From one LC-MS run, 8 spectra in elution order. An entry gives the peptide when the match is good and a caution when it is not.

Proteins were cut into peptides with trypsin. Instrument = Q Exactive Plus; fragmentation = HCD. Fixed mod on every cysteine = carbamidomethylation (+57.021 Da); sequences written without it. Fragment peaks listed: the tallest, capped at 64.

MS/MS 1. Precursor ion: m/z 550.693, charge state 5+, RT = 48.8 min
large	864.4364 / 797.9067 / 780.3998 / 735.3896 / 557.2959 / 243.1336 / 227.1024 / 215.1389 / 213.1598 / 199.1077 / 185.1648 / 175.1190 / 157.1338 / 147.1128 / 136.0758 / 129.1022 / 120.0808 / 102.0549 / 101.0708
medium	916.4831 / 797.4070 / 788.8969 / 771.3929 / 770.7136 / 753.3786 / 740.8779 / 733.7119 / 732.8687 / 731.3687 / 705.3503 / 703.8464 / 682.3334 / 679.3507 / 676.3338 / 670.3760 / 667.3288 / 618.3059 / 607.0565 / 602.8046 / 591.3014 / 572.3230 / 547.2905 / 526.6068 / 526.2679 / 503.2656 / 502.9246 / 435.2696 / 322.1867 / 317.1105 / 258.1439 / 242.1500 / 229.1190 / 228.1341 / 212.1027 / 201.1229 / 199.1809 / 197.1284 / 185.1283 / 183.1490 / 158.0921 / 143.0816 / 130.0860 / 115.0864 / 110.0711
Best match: KLEADINELEIALDHANKANAEAQK isolated at M+1
Chance of being right: 90%
Fragment assignments: 147.11 = y1, 731.37 = y7, 591.30 = y11^2, 705.35 = y13^2, 740.88 = y14^2, 797.41 = y15^2, 557.30 = b5, 670.38 = b6, 129.10 = y1-H2O, 130.09 = y1-NH3, 258.14 = y2-NH3, 788.90 = y15-NH3^2, 101.07 = Q immonium, 102.05 = E immonium, 110.07 = H immonium, 797.91 = y15^2 M+1

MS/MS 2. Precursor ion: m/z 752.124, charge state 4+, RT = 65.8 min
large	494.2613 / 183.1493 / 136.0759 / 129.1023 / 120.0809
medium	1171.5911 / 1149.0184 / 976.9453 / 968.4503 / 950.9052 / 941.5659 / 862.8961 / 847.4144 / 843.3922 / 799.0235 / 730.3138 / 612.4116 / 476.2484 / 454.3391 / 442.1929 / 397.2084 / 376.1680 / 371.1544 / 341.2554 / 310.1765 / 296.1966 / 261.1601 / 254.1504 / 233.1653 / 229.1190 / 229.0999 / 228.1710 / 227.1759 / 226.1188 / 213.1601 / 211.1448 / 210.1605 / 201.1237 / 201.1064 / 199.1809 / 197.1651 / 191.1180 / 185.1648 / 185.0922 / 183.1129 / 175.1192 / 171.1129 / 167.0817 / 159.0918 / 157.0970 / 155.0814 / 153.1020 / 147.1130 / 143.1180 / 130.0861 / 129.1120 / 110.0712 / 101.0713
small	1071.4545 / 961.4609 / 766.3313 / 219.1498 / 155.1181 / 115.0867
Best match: KVIISAPSADAPMFVVGVNLDAYDPSYK with a calcium ion in place of two protons (+37.947 Da); the site is not settled
Chance of being right: 40%
Fragment assignments: 147.11 = y1, 310.18 = y2, 397.21 = y3, 494.26 = y4, 843.39 = y7, 862.90 = y15^2, 976.95 = y17^2, 1149.02 = y21^2, 228.17 = b2, 341.26 = b3, 454.34 = b4, 612.41 = b6, 129.10 = y1-H2O, 130.09 = y1-NH3, 476.25 = y4-H2O, 210.16 = b2-H2O, 211.14 = b2-NH3, 371.15 = PSAD internal, 376.17 = PMF internal, 442.19 = PSADA internal, 120.08 = F immonium, 136.08 = Y immonium

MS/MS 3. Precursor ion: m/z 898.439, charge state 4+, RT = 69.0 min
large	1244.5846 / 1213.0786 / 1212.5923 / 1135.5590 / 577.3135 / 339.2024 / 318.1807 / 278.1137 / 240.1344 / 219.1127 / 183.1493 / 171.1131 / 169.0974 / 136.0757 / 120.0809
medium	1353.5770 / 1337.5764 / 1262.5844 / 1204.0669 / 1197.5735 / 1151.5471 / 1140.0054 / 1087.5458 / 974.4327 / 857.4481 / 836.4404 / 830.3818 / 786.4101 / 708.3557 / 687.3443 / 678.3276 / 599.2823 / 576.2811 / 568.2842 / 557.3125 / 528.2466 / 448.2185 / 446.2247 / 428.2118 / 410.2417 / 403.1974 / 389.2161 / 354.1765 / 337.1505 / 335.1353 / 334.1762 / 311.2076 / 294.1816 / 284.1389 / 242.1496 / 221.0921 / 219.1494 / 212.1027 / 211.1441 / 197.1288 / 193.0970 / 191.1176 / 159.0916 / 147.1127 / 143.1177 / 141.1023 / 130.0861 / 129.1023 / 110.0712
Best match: no reliable match

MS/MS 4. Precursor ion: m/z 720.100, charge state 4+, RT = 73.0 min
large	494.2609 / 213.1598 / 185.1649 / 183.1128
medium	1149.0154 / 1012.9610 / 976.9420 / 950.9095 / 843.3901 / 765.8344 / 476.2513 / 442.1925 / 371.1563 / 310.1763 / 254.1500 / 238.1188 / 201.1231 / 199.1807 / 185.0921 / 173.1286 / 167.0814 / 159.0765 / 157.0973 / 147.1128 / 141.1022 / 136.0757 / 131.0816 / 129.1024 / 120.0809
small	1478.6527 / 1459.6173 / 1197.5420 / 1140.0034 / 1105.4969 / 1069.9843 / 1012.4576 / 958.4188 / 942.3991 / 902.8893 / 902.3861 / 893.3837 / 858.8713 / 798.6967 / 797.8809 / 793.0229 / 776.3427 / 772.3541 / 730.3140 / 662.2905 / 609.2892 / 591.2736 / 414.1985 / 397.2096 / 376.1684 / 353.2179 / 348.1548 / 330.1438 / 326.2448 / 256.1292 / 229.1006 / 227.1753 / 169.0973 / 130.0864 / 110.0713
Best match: VIISAPSADAPMFVVGVNLDAYDPSYK + a calcium ion in place of two protons (+37.947 Da) (site open)
Chance of being right: 90%
Fragment assignments: 147.11 = y1, 310.18 = y2, 397.21 = y3, 494.26 = y4, 609.29 = y5, 772.35 = y6, 843.39 = y7, 1478.65 = y13, 976.94 = y17^2, 1012.46 = y18^2, 1069.98 = y19^2, 1105.50 = y20^2, 1149.02 = y21^2, 1197.54 = y22^2, 213.16 = b2, 326.24 = b3, 129.10 = y1-H2O, 130.09 = y1-NH3, 476.25 = y4-H2O, 591.27 = y5-H2O, 1140.00 = y21-H2O^2, 185.16 = a2, 131.08 = SA-CO internal, 141.10 = AP-CO internal, 157.10 = VG internal, 159.08 = SA internal, 167.08 = PS-H2O internal, 169.10 = AP internal, 173.13 = IS-CO internal, 183.11 = IS-H2O internal, 185.09 = PS internal, 199.18 = II-CO internal, 201.12 = IS internal, 227.18 = II internal, 229.10 = PM internal, 238.12 = SAP-H2O internal, 256.13 = SAP internal, 330.14 = PSY-H2O internal, 348.15 = PSY internal, 371.16 = PSAD internal, 376.17 = PMF internal, 442.19 = PSADA internal, 120.08 = F immonium, 136.08 = Y immonium, 1012.96 = y18^2 M+1

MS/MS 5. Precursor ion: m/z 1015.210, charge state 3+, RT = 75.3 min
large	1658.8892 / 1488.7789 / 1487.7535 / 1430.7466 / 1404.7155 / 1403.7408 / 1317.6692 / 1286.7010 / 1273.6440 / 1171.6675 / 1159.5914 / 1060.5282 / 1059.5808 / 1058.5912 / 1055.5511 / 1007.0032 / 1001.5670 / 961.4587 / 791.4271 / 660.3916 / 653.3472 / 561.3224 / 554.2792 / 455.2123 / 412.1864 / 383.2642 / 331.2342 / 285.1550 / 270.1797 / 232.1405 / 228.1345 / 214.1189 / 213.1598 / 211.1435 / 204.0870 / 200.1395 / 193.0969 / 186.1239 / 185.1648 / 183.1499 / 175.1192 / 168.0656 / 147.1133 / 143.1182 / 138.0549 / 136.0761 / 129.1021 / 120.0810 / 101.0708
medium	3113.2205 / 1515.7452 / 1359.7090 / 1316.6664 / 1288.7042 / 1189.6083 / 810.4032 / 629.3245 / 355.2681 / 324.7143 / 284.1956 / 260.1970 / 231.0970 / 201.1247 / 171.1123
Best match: GCTGKQITDVVNIGIGGSDLGPLMVTEALK
Chance of being right: 90%
Fragment assignments: 147.11 = y1, 260.20 = y2, 331.23 = y3, 561.32 = y5, 660.39 = y6, 791.43 = y7, 1001.57 = y9, 1058.59 = y10, 1171.67 = y11, 1286.70 = y12, 1430.75 = y14, 1487.75 = y15, 961.46 = b9, 1060.53 = b10, 1159.59 = b11, 1273.64 = b12, 129.10 = y1-H2O, 228.13 = GIG internal, 284.20 = IGI internal, 285.16 = NIG internal, 101.07 = Q immonium

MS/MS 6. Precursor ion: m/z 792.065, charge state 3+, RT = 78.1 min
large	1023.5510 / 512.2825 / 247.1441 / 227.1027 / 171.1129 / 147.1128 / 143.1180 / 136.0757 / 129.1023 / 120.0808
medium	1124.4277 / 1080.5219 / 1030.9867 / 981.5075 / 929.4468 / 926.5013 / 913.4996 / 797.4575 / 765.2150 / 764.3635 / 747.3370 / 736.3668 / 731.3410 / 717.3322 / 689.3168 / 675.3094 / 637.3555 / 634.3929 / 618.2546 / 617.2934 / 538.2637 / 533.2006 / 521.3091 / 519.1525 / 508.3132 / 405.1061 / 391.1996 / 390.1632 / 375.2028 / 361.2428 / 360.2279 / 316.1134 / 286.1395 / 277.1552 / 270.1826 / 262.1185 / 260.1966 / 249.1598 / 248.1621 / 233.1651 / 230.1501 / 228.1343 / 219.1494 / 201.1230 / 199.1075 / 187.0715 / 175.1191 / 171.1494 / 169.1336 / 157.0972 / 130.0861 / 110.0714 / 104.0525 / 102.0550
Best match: AVVGEEALTPDDLLYLEFLTK plus a calcium ion in place of two protons (+37.947 Da), site not determined
Chance of being right: 40%
Fragment assignments: 147.11 = y1, 248.16 = y2, 361.24 = y3, 508.31 = y4, 637.36 = y5, 913.50 = y7, 171.11 = b2, 270.18 = b3, 129.10 = y1-H2O, 130.09 = y1-NH3, 230.15 = y2-H2O, 143.12 = a2, 286.14 = VGE internal, 316.11 = GEE internal, 102.06 = E immonium, 120.08 = F immonium, 136.08 = Y immonium

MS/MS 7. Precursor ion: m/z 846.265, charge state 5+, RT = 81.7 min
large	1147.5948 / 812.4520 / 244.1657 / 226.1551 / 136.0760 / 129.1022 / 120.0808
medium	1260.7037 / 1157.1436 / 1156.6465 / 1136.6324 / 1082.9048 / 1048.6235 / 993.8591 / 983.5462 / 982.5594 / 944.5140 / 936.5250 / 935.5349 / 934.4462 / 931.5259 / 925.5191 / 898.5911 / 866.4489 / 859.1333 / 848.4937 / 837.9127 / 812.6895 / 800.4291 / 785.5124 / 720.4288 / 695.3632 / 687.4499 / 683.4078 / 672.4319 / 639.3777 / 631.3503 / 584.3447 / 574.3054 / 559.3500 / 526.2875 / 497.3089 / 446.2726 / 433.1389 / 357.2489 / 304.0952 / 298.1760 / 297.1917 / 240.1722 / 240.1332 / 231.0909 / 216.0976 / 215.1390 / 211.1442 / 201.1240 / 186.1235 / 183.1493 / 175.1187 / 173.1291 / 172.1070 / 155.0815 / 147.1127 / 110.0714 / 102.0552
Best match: TGKPLSVELGPGIMGSIFDGIQRPLKDINELTESIYIPK isolated at M+1
Chance of being right: 90%
Fragment assignments: 147.11 = y1, 244.17 = y2, 357.25 = y3, 720.43 = y6, 497.31 = b5, 584.34 = b6, 683.41 = b7, 812.45 = b8, 982.56 = b10, 1136.63 = b12, 129.10 = y1-H2O, 226.16 = y2-H2O, 298.18 = PLS internal, 526.29 = PLSVE internal, 102.06 = E immonium, 120.08 = F immonium, 136.08 = Y immonium

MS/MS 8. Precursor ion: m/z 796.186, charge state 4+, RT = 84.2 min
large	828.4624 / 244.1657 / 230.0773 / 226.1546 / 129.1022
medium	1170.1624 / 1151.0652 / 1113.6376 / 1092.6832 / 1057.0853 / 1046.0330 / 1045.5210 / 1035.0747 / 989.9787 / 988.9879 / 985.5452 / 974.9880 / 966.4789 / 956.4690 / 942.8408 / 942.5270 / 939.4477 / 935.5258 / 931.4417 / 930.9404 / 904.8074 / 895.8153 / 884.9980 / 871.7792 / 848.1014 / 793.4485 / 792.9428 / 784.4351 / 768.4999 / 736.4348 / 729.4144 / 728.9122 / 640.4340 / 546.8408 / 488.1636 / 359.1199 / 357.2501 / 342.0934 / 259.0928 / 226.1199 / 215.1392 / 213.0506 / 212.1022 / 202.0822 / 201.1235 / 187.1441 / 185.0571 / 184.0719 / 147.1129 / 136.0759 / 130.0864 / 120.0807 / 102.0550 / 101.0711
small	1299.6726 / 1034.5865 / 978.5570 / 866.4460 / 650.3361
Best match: unknown